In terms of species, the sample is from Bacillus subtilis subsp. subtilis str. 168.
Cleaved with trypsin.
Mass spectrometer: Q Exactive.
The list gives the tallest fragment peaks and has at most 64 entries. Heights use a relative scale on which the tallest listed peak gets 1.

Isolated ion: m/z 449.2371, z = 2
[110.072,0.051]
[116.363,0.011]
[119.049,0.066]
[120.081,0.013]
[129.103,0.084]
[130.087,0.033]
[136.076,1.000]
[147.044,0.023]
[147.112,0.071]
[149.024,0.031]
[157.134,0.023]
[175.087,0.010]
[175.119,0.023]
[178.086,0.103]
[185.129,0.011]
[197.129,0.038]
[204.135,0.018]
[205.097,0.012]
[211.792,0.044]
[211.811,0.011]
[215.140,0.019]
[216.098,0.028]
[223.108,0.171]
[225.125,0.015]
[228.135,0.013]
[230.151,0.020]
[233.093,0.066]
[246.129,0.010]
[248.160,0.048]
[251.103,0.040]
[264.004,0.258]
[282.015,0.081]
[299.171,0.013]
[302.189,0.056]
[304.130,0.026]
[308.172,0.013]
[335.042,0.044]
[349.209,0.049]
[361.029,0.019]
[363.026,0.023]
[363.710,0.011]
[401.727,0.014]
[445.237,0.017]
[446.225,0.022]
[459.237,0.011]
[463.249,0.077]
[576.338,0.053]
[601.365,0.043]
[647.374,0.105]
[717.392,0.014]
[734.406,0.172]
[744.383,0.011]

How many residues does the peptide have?
The peptide is 8 residues long.

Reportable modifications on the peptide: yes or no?
Negative.

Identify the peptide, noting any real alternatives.
- YSAINTTK | 0.99

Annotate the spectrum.
136.076 is Imm-Y, 734.406 is y(7), 223.108 is a(2), 647.374 is y(6), 129.103 is y(1)-H2O, 463.249 is y(4), 147.112 is y(1), 233.093 is b(2)-H2O, 576.338 is y(5), 349.209 is y(3), 248.160 is y(2), 251.103 is b(2), 130.087 is y(1)-NH3, 216.098 is int. NT, 304.130 is b(3)-H2O, 157.134 is int. AI-CO, 446.225 is y(4)-NH3, 230.151 is y(2)-H2O, 445.237 is y(4)-H2O, 228.135 is int. IN, 299.171 is int. AIN, 185.129 is int. AI

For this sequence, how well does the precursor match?
The m/z calculates to 449.2374, so the error is -0.8 ppm.

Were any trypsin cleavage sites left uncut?
No missed sites.

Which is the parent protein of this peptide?
SPbeta prophage-derived glycosyltransferase SunS (sunS, O31986), residues 359 to 366.